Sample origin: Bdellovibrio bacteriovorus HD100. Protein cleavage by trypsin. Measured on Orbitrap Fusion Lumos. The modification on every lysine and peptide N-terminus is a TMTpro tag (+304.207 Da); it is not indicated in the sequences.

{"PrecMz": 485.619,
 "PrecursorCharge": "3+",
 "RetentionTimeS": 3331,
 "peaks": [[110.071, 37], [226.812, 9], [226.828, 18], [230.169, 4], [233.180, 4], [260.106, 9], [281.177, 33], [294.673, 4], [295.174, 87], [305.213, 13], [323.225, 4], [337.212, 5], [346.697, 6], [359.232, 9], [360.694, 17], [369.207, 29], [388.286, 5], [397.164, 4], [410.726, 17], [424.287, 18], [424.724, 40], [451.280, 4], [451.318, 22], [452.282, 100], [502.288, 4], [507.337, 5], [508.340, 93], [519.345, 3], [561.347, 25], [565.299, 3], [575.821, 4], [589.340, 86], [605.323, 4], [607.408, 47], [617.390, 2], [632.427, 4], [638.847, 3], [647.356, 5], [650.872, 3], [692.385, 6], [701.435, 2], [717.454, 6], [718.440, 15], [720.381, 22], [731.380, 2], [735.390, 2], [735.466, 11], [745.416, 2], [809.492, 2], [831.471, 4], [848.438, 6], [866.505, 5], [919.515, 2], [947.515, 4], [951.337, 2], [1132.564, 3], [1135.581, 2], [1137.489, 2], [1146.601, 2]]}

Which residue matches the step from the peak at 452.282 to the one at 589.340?
Observed 137.058, residue mass 137.059, matched to histidine (H).

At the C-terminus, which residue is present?
It is lysine (K).

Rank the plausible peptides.
FHMQVGK (confidence 0.99)

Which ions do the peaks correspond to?
110.071 -> H immonium, 260.106 -> MQ internal, 295.174 -> b2++, 305.213 -> cleaved tag, 360.694 -> b3++, 397.164 -> HMQ internal, 424.287 -> a1, 424.724 -> b4++, 451.318 -> y1, 452.282 -> b1, 502.288 -> y6++, 508.340 -> y2, 561.347 -> a2, 589.340 -> b2, 607.408 -> y3, 692.385 -> a3, 717.454 -> y4-H2O, 718.440 -> y4-NH3, 720.381 -> b3, 735.466 -> y4, 848.438 -> b4, 866.505 -> y5, 919.515 -> a5, 947.515 -> b5

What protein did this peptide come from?
FecR protein domain-containing protein (Bd3392, Q6MHZ2), residues 374 to 380.

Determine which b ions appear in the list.
b1, b2, b3, b4 and b5.